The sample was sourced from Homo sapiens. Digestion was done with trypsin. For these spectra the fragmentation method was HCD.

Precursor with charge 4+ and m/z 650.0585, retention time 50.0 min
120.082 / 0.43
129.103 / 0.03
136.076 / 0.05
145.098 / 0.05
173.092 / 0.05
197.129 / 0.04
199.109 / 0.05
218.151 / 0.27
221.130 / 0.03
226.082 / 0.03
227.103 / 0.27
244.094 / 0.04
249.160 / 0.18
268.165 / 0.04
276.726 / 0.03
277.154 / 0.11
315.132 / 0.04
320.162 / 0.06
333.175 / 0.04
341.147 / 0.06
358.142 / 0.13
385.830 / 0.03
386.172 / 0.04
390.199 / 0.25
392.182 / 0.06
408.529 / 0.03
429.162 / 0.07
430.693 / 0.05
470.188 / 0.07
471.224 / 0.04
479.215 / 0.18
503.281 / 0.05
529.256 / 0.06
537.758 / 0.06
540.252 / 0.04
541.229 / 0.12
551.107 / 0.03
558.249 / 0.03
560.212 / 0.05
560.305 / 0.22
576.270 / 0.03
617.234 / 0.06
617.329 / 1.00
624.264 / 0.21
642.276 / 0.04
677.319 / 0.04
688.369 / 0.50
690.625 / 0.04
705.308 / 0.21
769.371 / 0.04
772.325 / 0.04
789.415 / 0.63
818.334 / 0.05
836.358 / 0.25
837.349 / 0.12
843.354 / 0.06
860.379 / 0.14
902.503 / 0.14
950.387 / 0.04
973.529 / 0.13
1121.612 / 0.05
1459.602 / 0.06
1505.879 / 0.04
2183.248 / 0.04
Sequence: IYDSPEMPENEATFAITAGGIGDAK
Match confidence: 99%
Modifications: none | Elemental formula: C113H173N27O41S | Explained intensity: 80% | Protein match: Meiotic recombination protein DMC1/LIM15 homolog (DMC1, Q14565) | Species: Homo sapiens | Observed mass: 2596.205 Da | Order not shown by the fragments: I1-Y2, P8-F14, A24-K25
Peak identities: 120.082 = immonium F, 129.103 = y(1)-H2O, 136.076 = immonium Y, 145.098 = int(AT-CO), 173.092 = int(AT), 199.109 = int(PE-CO), 218.151 = y(2), 226.082 = int(EN-H2O), 227.103 = int(PE), 244.094 = int(EN), 249.160 = a(2), 277.154 = b(2), 315.132 = int(NEA), 320.162 = int(ATF), 333.175 = y(3), 341.147 = int(PEN), 358.142 = int(PEM), 390.199 = y(4), 392.182 = b(3), 429.162 = int(DSPE), 470.188 = int(PENE), 479.215 = b(4), 503.281 = y(5), 541.229 = int(PENEA), 558.249 = b(5)-H2O, 560.305 = y(6), 576.270 = b(5), 617.329 = y(7), 642.276 = int(PENEAT), 677.319 = a(6), 688.369 = y(8), 705.308 = b(6), 789.415 = y(9), 818.334 = b(7)-H2O, 836.358 = b(7), 902.503 = y(10), 973.529 = y(11), 1459.602 = b(13)-H2O